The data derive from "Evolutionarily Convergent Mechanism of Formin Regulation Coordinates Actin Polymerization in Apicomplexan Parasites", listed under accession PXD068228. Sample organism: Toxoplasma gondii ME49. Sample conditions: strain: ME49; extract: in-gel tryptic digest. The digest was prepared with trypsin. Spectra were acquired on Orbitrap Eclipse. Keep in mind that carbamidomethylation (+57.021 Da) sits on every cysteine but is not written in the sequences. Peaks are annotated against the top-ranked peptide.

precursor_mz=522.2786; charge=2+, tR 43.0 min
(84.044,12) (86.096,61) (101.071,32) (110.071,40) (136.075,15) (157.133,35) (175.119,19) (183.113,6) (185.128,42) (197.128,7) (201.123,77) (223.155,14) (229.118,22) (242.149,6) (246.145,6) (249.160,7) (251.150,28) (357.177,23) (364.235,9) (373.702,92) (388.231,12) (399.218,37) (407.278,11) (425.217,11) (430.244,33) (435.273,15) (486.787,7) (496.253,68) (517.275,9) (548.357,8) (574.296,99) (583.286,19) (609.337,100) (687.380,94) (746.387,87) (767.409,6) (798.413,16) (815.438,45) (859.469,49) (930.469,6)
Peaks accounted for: y1 +R at 175.119, y3 +NV at 388.231, y4 +E at 517.275, y5 +G at 574.296, y6 +L at 687.380, y7 +Q at 815.438, b2 +DL at 229.118, b3 +Q at 357.177, y7-NH3 at 798.413, y7-H2O++ at 399.218, a2 at 201.123, LQ internal at 242.149, immonium E-H2O at 84.044, immonium L/I at 86.096, immonium Q at 101.071
Peptide call: DLQLGENVR
Conf.: confident, 99%
Molecular formula: C43H74N14O16
Theoretical neutral mass: 1042.5407 Da
Precursor mass error: +1.8 ppm
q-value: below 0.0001
Protein: KOW motif domain-containing protein (TGME49_233000, S8GAM4)
Protein positions: 549-557
Neutral mass: 1042.543 Da
Stretches of unproven order: D1-L2, N7-V8
Probably mixed in: ALLHLAYSR (2+), giving b2 at 185.128, y3 at 425.217, b4 at 435.273, y4 at 496.253, b5 at 548.357, y5 at 609.337